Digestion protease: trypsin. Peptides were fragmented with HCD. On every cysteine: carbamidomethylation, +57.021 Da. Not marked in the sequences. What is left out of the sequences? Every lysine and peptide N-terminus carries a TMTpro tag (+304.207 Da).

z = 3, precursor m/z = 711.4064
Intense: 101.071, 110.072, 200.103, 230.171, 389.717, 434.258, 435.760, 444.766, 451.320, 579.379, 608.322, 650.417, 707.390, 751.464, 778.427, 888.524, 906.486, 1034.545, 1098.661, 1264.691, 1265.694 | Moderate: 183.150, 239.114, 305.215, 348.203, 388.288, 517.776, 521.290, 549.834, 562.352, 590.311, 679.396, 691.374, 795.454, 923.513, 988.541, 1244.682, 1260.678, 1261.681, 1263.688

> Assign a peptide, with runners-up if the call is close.
ESSVAQQPLHTAQK
Match confidence: 0.99

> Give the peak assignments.
ion	m/z
y1	451.320
y2	579.379
y3	650.417
y4	751.464
y5	888.524
y5++	444.766
y7	1098.661
y7++	549.834
b1	434.258
b2	521.290
b3	608.322
b4	707.390
b5	778.427
b6	906.486
b7	1034.545
b9	1244.682
b10++	691.374
y2-NH3	562.352
y5-H2O++	435.760
b3-H2O	590.311
a4	679.396
internal AQ	200.103
internal HT	239.114
internal PLH	348.203
imm(Q)	101.071
imm(H)	110.072
tag ion	305.215

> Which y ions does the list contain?
y1, y2, y3, y4, y5 and y7.

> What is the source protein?
Glutamyl-tRNA(Gln) amidotransferase subunit B, mitochondrial (GATB, O75879, Homo sapiens), residues 42 to 55.